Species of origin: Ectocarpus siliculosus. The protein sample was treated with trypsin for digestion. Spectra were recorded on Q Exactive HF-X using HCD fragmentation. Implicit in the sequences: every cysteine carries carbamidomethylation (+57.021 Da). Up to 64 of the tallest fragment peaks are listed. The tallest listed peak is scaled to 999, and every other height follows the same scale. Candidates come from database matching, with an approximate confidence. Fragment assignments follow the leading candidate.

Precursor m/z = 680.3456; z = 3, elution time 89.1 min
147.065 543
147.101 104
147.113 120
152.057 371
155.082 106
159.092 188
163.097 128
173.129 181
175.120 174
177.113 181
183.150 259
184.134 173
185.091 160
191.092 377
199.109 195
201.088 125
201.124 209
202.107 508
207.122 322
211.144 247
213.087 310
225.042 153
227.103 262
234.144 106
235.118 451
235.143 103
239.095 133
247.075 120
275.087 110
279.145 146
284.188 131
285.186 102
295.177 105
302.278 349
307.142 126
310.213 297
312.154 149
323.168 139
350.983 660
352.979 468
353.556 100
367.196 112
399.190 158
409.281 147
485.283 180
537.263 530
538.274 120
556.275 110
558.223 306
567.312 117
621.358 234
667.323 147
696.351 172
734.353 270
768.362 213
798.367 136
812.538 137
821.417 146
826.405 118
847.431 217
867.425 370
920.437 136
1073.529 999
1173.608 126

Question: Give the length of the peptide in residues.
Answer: Length: 18 residues.

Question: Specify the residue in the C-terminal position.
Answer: Lysine, K.

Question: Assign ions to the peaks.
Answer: 147.113 is y1, 307.142 is y2, 734.353 is y6, 847.431 is y7, 1073.529 is y9, 537.263 is y9^2+, 247.075 is b2, 558.223 is b5, 768.362 is b7, 867.425 is b8, 310.213 is internal-VPL, 312.154 is internal-PDV, 409.281 is internal-VPLV, 567.312 is internal-PEINL, 621.358 is internal-PDVPLV

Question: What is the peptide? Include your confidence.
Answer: MDPDVPLVVPEINLEACK
Certainty: confident, 99%

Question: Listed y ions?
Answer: y1, y2, y6, y7 and y9.